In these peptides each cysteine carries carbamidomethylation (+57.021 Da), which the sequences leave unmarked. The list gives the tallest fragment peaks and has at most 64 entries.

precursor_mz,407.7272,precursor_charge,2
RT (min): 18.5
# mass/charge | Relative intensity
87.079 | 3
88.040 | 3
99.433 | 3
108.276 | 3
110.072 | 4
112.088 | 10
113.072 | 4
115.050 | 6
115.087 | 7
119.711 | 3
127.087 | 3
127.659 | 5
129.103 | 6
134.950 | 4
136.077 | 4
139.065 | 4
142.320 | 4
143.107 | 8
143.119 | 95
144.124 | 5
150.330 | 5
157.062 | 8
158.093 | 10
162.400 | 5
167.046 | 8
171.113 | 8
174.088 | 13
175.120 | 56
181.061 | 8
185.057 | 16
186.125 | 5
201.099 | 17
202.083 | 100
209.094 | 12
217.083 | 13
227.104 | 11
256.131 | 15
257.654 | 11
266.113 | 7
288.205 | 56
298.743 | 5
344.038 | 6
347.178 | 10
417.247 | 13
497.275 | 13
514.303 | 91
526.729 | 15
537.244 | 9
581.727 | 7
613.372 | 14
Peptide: SNVPELR (98%)
Chemical formula: C34H59N11O12; Explained intensity: 57%; Cleavages seen: 5 of 6; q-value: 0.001; Organism: Homo sapiens; Observed mass: 813.440 Da
Matched peaks: y1 at 175.120; y2 at 288.205; y3 at 417.247; y4 at 514.303; y4^2+ at 257.654; y5 at 613.372; b2 at 202.083; y1-NH3 at 158.093; y4-NH3 at 497.275; b2-NH3 at 185.057; a2 at 174.088; internal PE-H2O at 209.094; internal PE at 227.104; imm(R-NH3) at 112.088

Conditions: Organisms in this study: Porphyromonas gingivalis and Homo sapiens. Conditions of this sample: extract: in-gel tryptic digest. Proteins were proteolysed with trypsin. Instrument: Orbitrap Fusion Lumos, HCD.